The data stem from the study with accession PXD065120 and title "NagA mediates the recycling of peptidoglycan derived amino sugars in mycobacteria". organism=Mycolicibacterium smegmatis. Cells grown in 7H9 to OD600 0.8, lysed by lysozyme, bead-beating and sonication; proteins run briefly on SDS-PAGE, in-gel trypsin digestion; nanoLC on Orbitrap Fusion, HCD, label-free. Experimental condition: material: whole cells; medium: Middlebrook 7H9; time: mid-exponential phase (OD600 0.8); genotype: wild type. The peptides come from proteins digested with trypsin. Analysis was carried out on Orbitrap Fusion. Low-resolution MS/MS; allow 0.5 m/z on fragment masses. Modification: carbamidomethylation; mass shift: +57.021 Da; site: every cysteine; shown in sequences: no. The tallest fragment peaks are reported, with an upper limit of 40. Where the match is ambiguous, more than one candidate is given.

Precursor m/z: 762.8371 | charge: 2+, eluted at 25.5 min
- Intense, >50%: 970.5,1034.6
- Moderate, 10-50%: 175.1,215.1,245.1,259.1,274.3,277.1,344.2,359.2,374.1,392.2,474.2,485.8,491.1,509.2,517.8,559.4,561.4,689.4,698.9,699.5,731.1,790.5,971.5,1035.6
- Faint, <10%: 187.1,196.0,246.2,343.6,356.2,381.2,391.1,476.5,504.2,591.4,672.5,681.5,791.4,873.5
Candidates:
1. VDEM(ox)PM(ox)TQSDIAR (0.99)
Monoisotopic mass: 1523.6596 Da; Error: +0.0 ppm; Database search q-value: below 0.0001; From protein: Adenylosuccinate synthetase (purA, A0QQH7); Position in protein: 354-366; Residues the ladder does not order: V1-D2, P5-M6, I11-A12
Peaks accounted for:
  175.1 y(1)
  187.1 a(2)
  215.1 b(2)
  344.2 b(3)
  359.2 y(3)
  474.2 y(4)
  491.1 b(4)
  517.8 y(9) 2+
  561.4 y(5)
  591.4 y(10) 2+
  672.5 y(6)-NH3
  689.4 y(6)
  790.5 y(7)
  791.4 y(7) M+1
  1034.6 y(9)
  1035.6 y(9) M+1